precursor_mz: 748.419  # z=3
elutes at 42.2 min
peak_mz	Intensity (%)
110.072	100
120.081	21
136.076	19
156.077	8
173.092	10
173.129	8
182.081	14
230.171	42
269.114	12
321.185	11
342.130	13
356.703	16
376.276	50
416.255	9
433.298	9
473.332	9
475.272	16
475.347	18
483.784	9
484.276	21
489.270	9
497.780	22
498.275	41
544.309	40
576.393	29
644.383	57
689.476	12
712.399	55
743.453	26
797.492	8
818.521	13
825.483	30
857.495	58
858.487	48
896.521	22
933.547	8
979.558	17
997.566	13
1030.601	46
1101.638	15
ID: (+229.16)-VSLDVNHFAPDELTVK(+229.16) picked at isotope +1
Confidence: 45%
Not ruled out: (+229.16)-VSLDVN(+0.98)HFAPDELTVK(+229.16) (confidence 40%)
The 1 Da shift has two readings: isotope or deamidation.
Protein: Heat shock protein beta-1 (HSPB1, P04792); Residues: 97-112; Organism: Homo sapiens
Interpreted peaks (best match):
mz,ion
110.072,imm(H)
120.081,imm(F)
230.171,whole tag
342.130,PDE internal
376.276,y1+
475.347,y2+
489.270,b7-NH3++
497.780,b7++
576.393,y3+
644.383,b4+
689.476,y4+
743.453,b5+
818.521,y5+
857.495,b6+
933.547,y6+
1030.601,y7+
1101.638,y8+

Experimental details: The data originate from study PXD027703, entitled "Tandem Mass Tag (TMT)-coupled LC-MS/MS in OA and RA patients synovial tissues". Sample species: Homo sapiens. For digestion, trypsin was used. MS2 spectra: HCD, acquired on Q Exactive.